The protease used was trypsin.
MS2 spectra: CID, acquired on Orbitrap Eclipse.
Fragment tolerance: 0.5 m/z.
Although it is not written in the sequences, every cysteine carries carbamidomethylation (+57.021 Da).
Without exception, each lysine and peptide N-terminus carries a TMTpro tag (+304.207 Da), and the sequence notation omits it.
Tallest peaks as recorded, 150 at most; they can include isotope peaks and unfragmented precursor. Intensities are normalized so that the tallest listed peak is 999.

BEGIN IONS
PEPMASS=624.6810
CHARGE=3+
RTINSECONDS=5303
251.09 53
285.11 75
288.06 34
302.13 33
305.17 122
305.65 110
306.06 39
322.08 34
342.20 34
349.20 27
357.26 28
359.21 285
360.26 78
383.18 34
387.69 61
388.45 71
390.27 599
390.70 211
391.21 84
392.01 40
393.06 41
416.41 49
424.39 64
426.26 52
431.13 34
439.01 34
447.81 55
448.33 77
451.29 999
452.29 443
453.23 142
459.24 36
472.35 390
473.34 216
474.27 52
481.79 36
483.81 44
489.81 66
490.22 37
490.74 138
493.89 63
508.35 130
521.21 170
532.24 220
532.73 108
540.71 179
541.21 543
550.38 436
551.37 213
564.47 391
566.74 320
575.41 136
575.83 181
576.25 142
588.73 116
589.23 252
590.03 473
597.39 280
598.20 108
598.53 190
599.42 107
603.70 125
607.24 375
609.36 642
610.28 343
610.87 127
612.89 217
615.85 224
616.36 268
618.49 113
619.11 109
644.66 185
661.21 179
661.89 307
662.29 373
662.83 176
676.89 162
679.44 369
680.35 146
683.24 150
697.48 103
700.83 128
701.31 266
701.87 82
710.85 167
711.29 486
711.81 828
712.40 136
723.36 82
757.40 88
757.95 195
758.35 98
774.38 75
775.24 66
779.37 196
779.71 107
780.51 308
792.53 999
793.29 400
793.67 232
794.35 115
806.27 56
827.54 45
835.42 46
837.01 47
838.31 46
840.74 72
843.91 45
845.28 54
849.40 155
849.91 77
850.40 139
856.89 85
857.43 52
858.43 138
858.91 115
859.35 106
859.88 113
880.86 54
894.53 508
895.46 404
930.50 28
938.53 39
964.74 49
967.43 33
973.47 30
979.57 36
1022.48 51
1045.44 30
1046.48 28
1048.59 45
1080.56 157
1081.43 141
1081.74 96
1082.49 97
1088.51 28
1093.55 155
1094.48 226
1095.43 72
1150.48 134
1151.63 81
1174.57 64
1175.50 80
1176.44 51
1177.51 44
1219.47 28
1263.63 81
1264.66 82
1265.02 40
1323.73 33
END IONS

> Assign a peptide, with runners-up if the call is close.
TDGTLWDGLHIALR, very strong, 99%

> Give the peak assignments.
359.21: y3
472.35: y4
609.36: y5
305.17: y5^2+
390.27: y7^2+
894.53: y8
447.81: y8^2+
1080.56: y9
541.21: y9^2+
597.39: y10^2+
451.29: y12^3+
521.21: b2
679.44: b4
792.53: b5
1093.55: b7
575.83: b8^2+
1263.63: b9
700.83: b10^2+
757.40: b11^2+
849.40: b13^2+
342.20: y3-17
550.38: a3
360.26: y3 iso1
610.28: y5 iso1
680.35: b4 iso1

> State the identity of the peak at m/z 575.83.
The signal at m/z 575.83 is annotated b8^2+: the first 8 residues (TDGTLWDG), charge 2+.

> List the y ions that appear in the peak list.
y3, y4, y5, y7, y8, y9, y10 and y12.

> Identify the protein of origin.
Polysaccharide chain length determinant N-terminal domain-containing protein (KY5_0163c, A0A291Q0G5), residues 457 to 470.

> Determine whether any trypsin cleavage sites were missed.
Zero missed sites.